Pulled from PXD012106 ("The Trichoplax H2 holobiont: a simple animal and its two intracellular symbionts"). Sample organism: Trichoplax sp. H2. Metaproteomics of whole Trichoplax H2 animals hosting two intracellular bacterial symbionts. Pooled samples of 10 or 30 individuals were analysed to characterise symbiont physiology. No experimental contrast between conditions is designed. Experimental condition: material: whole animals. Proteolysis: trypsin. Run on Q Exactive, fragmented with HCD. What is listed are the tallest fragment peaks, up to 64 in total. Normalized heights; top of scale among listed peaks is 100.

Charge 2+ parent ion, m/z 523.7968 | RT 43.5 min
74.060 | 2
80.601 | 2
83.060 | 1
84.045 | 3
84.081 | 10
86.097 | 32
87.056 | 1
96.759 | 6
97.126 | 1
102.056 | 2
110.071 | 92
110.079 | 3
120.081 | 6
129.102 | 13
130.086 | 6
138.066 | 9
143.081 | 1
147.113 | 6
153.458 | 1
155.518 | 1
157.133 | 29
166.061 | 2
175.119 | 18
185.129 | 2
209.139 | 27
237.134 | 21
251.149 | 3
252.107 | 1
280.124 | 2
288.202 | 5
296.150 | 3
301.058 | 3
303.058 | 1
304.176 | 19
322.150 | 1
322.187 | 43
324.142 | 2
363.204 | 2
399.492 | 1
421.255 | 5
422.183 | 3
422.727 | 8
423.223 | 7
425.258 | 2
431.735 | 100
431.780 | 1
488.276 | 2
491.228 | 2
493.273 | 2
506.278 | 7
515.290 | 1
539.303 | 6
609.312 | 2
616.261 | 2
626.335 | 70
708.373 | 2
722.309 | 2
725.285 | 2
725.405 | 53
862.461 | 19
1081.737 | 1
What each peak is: y1 175.119, y2 288.202, y3 425.258, y4 539.303, y5 626.335, y6 725.405, y6^2 363.204, y7 862.461, y7^2 431.735, y8^2 488.276, b2 185.129, b3 322.187, b4 421.255, y5-17 609.312, y6-17 708.373, y7-18^2 422.727, y7-17^2 423.223, b3-18 304.176, a2 157.133, int. HV-28 209.139, int. HV 237.134, int. LH 251.149, int. NH 252.107, L/I immonium 86.097, N immonium 87.056, H immonium 110.071
Likeliest peptide: ALHVSNHIR
Est. probability: 0.50
Close rivals: AIHVSNHIR [0.50]
I/L variants: identical fragment masses.